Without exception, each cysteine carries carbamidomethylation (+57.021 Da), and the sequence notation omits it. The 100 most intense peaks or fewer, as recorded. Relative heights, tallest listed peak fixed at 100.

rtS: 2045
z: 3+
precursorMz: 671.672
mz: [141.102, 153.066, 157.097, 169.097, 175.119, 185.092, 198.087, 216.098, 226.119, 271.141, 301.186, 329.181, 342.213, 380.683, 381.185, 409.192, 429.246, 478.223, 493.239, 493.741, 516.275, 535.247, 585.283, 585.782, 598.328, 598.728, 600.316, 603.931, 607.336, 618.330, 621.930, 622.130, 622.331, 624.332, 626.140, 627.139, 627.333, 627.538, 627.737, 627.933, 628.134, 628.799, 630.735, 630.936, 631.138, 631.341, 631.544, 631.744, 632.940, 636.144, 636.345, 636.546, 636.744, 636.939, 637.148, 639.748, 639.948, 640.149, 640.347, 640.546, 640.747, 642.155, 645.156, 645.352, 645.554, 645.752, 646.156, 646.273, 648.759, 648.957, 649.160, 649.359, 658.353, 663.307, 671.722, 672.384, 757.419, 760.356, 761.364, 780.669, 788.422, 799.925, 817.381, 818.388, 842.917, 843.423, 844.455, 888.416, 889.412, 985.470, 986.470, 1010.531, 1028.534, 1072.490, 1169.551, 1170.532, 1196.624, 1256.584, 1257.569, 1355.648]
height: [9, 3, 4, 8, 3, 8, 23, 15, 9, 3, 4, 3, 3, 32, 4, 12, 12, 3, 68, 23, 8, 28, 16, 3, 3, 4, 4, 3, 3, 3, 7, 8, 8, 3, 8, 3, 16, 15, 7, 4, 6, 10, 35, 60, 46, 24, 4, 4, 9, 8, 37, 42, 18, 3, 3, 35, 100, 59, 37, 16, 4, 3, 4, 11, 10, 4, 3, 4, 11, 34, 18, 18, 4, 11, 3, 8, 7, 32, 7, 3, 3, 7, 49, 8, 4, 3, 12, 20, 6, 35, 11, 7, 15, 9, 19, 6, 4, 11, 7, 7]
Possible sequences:
  GSALSK[GG]VSPSPAGPQGSSER, probability 99%
Molecular formula: C82H137N27O32
Theoretical neutral mass: 2011.9923 Da
Bond coverage: 14 of 19
Organism: Mus musculus
Precursor neutral mass: 2011.994 Da
Residues whose order the peaks leave open: G1-A3, S5-K6, S17-E19
Assigned peaks:
493.239 y10^2
817.381 y8
640.347 b6-18
985.470 y10
760.356 y7
380.683 y7^2
535.247 y5
198.087 b3-18
493.741 y10^2 M+1
888.416 y9
1169.551 y12
585.283 y12^2
627.333 b13^2
216.098 b3
1028.534 b10
844.455 b8
409.192 y8^2
429.246 internal SK[GG]V
1256.584 y13
663.307 y6
986.470 y10 M+1
628.799 y13^2
1072.490 y11
226.119 internal PAG
818.388 y8 M+1
516.275 internal SK[GG]VS
1355.648 y14
761.364 y7 M+1
757.419 b7
1010.531 b10-18
889.412 y9 M+1
842.917 y16^2
381.185 y7^2 M+1
646.273 y6-17
1196.624 b12
301.186 a4
658.353 b6
175.119 y1
585.782 y12^2 M+1
478.223 y4
618.330 b13-18^2
843.423 y16^2 M+1
329.181 b4

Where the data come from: The biological source of the sample is Mus musculus. The study profiles protein ubiquitination in mouse macrophages polarized by different stimuli. Macrophages treated with PBS (control), LPS (pro-inflammatory) or IL-4 (alternative stimulation) were subjected to ubiquitin-remnant (K-ε-GG) peptide enrichment and label-free LC-MS/MS, one run per condition. Digestion: trypsin. For these measurements the instrument was Q Exactive and fragmentation was done by HCD.